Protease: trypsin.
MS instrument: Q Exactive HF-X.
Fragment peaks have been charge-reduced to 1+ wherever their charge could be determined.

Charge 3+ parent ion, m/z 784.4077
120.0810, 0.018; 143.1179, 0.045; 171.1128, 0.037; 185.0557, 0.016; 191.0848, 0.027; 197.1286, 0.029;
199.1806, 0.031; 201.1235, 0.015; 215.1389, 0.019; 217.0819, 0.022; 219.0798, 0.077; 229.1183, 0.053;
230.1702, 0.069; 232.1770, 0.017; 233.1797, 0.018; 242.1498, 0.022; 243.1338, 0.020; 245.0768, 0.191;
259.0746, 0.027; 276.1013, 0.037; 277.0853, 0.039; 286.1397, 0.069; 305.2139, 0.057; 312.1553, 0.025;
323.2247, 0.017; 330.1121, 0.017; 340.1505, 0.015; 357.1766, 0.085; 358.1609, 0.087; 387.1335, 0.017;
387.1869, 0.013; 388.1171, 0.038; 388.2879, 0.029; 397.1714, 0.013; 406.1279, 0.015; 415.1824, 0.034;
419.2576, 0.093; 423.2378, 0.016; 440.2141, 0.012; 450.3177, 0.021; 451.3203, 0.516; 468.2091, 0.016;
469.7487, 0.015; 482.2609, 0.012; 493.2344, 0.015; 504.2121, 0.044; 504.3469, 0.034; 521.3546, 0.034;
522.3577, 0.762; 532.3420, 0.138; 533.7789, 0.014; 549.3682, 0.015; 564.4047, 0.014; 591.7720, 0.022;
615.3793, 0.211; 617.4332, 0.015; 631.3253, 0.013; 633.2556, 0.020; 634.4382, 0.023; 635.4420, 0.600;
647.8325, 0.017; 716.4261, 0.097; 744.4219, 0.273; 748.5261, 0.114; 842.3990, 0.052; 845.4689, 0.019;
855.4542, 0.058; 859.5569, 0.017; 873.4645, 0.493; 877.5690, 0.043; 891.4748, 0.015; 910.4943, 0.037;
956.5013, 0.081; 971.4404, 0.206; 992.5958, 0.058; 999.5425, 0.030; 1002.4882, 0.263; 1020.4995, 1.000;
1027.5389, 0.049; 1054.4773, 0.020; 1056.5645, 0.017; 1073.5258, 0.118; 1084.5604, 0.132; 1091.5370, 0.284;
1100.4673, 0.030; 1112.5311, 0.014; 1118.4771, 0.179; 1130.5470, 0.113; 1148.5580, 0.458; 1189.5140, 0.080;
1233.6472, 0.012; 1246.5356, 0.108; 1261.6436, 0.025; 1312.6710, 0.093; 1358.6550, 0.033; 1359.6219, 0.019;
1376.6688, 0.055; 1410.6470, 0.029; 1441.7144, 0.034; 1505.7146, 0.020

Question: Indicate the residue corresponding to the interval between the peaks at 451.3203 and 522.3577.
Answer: Gap: 71.0374 | Match: alanine (A) | Residue mass: 71.0371

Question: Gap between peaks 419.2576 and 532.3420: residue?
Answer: A residue mass of 113.0841, that of leucine or isoleucine (L/I), matches the observed gap of 113.0844.

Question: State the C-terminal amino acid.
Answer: Lysine, written K.

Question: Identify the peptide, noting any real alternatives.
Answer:
#1 [TMTpro]-NLT[Phospho]EEM[Oxidation]AGLDEIIAK[TMTpro] (near certain, 99%)

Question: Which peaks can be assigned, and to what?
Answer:
int. GL-CO 143.1179
int. GL 171.1128
int. M[Oxidation]A-CO 191.0848
int. LD-CO 201.1235
int. EI-CO 215.1389
int. DE-CO 217.0819
int. M[Oxidation]A 219.0798
int. LD 229.1183
int. AGL 242.1498
int. EI 243.1338
int. DE 245.0768
int. EM[Oxidation]-H2O 259.0746
int. M[Oxidation]AG 276.1013
int. EM[Oxidation] 277.0853
int. GLD 286.1397
tag ion 305.2139
int. LDE-H2O 340.1505
int. AGLD 357.1766
int. LDE 358.1609
int. EEM[Oxidation]-H2O 388.1171
int. EEM[Oxidation] 406.1279
int. GLDE 415.1824
b1+ 419.2576
y1+ 451.3203
a2+ 504.3469
y2+ 522.3577
b2+ 532.3420
b3-H3PO4+ 615.3793
y3-H2O+ 617.4332
y3+ 635.4420
b4-H3PO4+ 744.4219
y4+ 748.5261
b4+ 842.3990
y5-H2O+ 859.5569
b5-H3PO4+ 873.4645
y5+ 877.5690
b5+ 971.4404
y6+ 992.5958
b6-H3PO4+ 1020.4995
b6-CH4SO+ 1054.4773
b7-H3PO4+ 1091.5370
b6-H2O+ 1100.4673
b6+ 1118.4771
b8-H3PO4+ 1148.5580
b7+ 1189.5140
b8+ 1246.5356
b9-H3PO4+ 1261.6436
b9+ 1359.6219
b10-H3PO4+ 1376.6688
b10-CH4SO+ 1410.6470
b11-H3PO4+ 1505.7146

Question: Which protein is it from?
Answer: Myosin-6 (MYH6, P13533), residues 979 to 993 (other genes whose proteins hold it: 1).